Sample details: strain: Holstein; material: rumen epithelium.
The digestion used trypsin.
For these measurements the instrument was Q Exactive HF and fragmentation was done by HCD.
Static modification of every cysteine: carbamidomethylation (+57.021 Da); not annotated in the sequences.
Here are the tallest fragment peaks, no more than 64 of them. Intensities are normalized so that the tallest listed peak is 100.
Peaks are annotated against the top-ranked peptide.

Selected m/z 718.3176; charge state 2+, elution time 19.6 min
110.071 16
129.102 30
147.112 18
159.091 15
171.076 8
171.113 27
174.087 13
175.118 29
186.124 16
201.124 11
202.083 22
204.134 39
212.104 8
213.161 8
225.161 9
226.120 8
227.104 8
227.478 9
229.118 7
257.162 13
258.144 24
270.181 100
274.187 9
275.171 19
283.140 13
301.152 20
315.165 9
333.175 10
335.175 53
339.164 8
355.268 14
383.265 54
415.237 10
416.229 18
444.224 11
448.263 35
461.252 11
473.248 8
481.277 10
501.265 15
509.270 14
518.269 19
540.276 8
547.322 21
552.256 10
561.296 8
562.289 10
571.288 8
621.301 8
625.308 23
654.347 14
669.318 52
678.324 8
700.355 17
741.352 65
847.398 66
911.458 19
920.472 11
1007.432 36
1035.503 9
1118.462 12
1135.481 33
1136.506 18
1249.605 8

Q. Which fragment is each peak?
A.
- y1 +R, 175.118
- y2 +V, 274.187
- y5 +SME, 621.301
- y7 +PE, 847.398
- y8 +C, 1007.432
- y9 +Q, 1135.481
- b2 +NS, 202.083
- b3 +V, 301.152
- y2-17, 257.162
- y9-17, 1118.462
- b3-18, 283.140
- a2, 174.087
- internal SVQ, 315.165

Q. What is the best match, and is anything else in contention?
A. NSVQCPESMEVR (prob. 99%)

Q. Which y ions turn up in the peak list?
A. y1, y2, y5, y7, y8 and y9.

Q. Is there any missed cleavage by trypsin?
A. No missed sites.

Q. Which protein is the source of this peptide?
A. Lipopolysaccharide-responsive and beige-like anchor protein (LRBA, A0A3Q1MGD3), residues 829 to 840.